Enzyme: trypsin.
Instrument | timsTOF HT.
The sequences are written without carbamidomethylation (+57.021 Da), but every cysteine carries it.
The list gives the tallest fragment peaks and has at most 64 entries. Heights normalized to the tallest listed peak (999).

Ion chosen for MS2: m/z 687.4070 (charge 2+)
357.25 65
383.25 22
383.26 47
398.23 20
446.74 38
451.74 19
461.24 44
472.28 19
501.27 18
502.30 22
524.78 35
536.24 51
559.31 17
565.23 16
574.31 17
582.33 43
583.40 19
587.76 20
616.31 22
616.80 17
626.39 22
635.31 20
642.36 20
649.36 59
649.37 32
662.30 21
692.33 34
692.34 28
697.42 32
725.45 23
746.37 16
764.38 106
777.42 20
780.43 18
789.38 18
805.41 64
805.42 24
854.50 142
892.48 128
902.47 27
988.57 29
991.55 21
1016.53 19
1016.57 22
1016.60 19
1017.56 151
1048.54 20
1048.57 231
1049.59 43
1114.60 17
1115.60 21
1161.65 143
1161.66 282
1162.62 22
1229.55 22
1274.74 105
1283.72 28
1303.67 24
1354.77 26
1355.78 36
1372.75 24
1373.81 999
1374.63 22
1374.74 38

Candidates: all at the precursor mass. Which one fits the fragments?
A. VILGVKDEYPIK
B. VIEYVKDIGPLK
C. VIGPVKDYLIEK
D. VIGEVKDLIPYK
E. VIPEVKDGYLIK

A, which is VILGVKDEYPIK.

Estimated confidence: 0.99
Fragment ions: [(357.25, "y3"), (383.26, "b4"), (446.74, "y7++"), (502.30, "y4-H2O"), (524.78, "y9++"), (536.24, "int KDEY"), (649.36, "y5"), (725.45, "b7"), (746.37, "y6-H2O"), (764.38, "y6"), (854.50, "b8"), (892.48, "y7"), (991.55, "y8"), (1017.56, "b9"), (1048.57, "y9"), (1114.60, "b10"), (1115.60, "b10 iso1"), (1161.65, "y10"), (1274.74, "y11"), (1373.81, "precursor")]